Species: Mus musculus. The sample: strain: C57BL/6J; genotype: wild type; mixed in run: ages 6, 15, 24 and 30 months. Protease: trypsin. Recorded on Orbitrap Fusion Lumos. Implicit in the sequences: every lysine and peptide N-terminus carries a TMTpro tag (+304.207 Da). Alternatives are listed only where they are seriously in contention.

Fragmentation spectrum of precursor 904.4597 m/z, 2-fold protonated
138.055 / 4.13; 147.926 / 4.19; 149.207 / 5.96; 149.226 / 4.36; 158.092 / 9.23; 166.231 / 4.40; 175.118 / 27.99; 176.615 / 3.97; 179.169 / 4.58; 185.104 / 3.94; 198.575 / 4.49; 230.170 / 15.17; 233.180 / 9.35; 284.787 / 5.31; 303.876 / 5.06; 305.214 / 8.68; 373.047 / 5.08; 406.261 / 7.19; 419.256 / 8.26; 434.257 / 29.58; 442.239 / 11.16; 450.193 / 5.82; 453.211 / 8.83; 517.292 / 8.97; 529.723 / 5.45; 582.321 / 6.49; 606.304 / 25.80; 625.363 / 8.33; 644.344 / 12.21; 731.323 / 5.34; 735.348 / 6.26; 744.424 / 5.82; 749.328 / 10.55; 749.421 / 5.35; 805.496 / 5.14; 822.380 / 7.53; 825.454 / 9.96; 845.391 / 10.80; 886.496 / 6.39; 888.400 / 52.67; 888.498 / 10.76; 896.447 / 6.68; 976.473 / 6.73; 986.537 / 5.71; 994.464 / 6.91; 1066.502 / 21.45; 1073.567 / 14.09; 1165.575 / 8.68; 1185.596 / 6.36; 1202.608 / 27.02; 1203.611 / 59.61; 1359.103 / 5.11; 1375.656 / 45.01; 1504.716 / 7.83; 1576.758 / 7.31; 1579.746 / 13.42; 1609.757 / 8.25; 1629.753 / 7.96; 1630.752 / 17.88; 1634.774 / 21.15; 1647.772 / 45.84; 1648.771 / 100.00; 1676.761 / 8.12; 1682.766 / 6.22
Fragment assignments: 175.118 y1 | 644.344 y6 | 986.537 y10 | 1073.567 y11 | 1202.608 y12 | 434.257 b1 | 606.304 b3 | 735.348 b4 | 822.380 b5 | 994.464 b7 | 158.092 y1-NH3 | 442.239 y4-NH3 | 406.261 a1 | 305.214 whole tag
Possible sequences:
  EGDESTAAVQGNGLR (0.99)
Mass error: +0.9 ppm | Explained intensity: 23% | Cleavages seen: 7 of 14 | Source protein: Na(+)/dicarboxylate cotransporter 3 (Slc13a3, Q91Y63) | Residues: 175-189 | Measured neutral mass: 1806.905 Da